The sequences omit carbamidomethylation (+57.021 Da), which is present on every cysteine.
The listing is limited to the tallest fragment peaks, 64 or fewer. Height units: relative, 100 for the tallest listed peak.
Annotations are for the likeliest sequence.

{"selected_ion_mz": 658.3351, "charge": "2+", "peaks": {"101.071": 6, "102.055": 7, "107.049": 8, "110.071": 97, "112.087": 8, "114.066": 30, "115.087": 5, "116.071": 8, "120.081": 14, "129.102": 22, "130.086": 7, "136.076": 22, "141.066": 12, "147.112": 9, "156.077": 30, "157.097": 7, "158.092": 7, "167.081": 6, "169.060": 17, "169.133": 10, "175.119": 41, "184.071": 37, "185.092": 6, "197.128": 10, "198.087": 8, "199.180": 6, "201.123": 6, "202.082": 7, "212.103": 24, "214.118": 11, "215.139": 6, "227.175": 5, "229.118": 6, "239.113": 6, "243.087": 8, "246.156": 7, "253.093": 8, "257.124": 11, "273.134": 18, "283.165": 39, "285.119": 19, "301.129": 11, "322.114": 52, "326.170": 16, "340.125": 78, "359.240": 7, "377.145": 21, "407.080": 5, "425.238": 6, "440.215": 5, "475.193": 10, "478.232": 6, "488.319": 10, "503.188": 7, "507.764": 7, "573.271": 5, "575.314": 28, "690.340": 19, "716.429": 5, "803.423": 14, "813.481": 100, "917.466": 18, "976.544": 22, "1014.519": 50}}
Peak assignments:
175.119 y1
488.319 y4
716.429 y6
813.481 y7
976.544 y8
340.125 b3
503.188 b4
158.092 y1-NH3
322.114 b3-H2O
475.193 a4
326.170 int(PVE)
425.238 int(PVEV)
102.055 imm E
110.071 imm H
112.087 imm R-NH3
136.076 imm Y
Leading candidate: SDHYPVEVTLR
Estimated probability: 99%
Modified residues: none | Theoretical neutral mass: 1314.6568 Da | Explained intensity: 43% | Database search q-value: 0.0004 | Protein: Deoxyribonuclease-1 (Dnase1, P21704) | Location: 272-282 | Organism: Rattus norvegicus | Observed mass: 1314.656 Da | Order taken from the database: S1-H3, V6-E7, V8-L10

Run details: Sampled organism(s): Rattus norvegicus. The protease used was trypsin.